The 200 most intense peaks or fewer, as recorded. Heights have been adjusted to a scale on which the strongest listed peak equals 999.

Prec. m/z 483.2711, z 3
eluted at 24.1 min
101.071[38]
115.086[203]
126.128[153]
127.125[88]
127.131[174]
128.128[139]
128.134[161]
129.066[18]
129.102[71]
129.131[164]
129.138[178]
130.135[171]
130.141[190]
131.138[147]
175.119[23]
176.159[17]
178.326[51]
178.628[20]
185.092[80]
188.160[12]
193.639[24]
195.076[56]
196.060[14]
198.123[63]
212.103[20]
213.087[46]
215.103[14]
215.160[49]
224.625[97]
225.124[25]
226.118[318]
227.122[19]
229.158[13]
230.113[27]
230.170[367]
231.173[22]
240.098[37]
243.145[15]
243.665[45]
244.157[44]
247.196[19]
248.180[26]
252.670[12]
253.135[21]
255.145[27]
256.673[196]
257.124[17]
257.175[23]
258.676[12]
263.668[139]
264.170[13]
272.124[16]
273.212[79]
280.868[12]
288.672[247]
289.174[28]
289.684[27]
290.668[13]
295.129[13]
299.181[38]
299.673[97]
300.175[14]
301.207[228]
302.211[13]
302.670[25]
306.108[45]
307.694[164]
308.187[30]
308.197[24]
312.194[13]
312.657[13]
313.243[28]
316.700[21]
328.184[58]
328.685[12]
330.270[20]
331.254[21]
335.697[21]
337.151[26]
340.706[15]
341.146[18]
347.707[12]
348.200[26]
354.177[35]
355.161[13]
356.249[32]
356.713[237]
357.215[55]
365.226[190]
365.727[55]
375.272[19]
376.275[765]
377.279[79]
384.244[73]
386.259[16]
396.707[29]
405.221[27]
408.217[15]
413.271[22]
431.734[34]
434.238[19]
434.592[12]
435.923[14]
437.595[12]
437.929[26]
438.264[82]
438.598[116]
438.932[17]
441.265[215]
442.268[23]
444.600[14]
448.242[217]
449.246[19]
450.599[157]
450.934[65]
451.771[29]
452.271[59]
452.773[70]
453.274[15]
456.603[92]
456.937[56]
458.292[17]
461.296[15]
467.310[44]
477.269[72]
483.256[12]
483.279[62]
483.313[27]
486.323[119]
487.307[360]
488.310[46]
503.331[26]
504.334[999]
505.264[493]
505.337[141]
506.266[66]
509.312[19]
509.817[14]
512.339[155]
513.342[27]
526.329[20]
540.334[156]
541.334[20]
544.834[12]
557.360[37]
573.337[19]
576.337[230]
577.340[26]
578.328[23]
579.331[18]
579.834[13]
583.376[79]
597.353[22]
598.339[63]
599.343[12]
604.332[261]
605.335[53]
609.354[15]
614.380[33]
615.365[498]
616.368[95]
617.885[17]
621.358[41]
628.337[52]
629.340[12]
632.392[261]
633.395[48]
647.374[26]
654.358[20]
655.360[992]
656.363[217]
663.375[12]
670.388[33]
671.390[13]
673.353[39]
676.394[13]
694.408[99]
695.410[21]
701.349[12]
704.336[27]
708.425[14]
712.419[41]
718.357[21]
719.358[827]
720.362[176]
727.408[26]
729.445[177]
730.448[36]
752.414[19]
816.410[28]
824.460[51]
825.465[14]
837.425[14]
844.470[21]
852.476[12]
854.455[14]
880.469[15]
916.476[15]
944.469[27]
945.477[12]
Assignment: [TMT6plex]-AM[Oxidation]GVDPQQK[TMT6plex] [99%]
PTMs: a TMT 6/10/11-plex tag on the N-terminus, oxidation on M2 and a TMT 6/10/11-plex tag on K9
Elemental formula: C56[13C]8H108N14[15N]2O19S
Mass error: +0.6 ppm
Explained intensity: 71%
Cleavages seen: 8 of 8
Source protein: Myozenin-1 (Myoz1, Q9JK37)
Order not shown by the fragments: none
Fragment ions: 101.07 is Imm-Q, 126.13 is reporter, 127.13 is reporter, 127.13 is reporter, 128.13 is reporter, 128.13 is reporter, 129.13 is reporter, 129.14 is reporter, 130.14 is reporter, 130.14 is reporter, 131.14 is reporter, 185.09 is internal DP-CO, 198.12 is internal PQ-CO, 213.09 is internal DP, 215.10 is internal VD, 226.12 is internal PQ, 227.12 is internal PQ 13C, 230.17 is cleaved tag, 231.17 is cleaved tag 13C, 244.16 is y2-NH3++, 252.67 is y2++, 257.12 is internal QQ, 272.12 is internal GVD, 273.21 is a1, 301.21 is b1, 302.21 is b1 13C, 308.19 is y3-NH3++, 316.70 is y3++, 341.15 is internal DPQ, 354.18 is internal PQQ, 356.71 is y4-NH3++, 357.22 is y4-NH3++ 13C, 365.23 is y4++, 365.73 is y4++ 13C, 376.28 is y1, 377.28 is y1 13C, 384.24 is b2-CH4SO, 441.27 is b3-CH4SO, 442.27 is b3-CH4SO 13C, 448.24 is b2, 449.25 is b2 13C, 477.27 is prec-H2O+++, 486.32 is y2-H2O, 487.31 is y2-NH3, 488.31 is y2-NH3 13C, 504.33 is y2, 505.26 is b3, 505.34 is y2 13C, 506.27 is b3 13C, 540.33 is b4-CH4SO, 541.33 is b4-CH4SO 13C, 576.34 is a4, 577.34 is a4 13C, 604.33 is b4, 605.34 is b4 13C, 614.38 is y3-H2O, 615.37 is y3-NH3, 616.37 is y3-NH3 13C, 632.39 is y3, 633.40 is y3 13C, 655.36 is b5-CH4SO, 656.36 is b5-CH4SO 13C, 701.35 is b5-H2O, 712.42 is y4-NH3, 719.36 is b5, 720.36 is b5 13C, 729.45 is y4, 730.45 is y4 13C, 752.41 is b6-CH4SO, 816.41 is b6, 844.47 is y5, 880.47 is b7-CH4SO, 916.48 is a7, 944.47 is b7, 945.48 is b7 13C

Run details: Species: Mus musculus. The digestion used trypsin. Instrument = Orbitrap Fusion Lumos.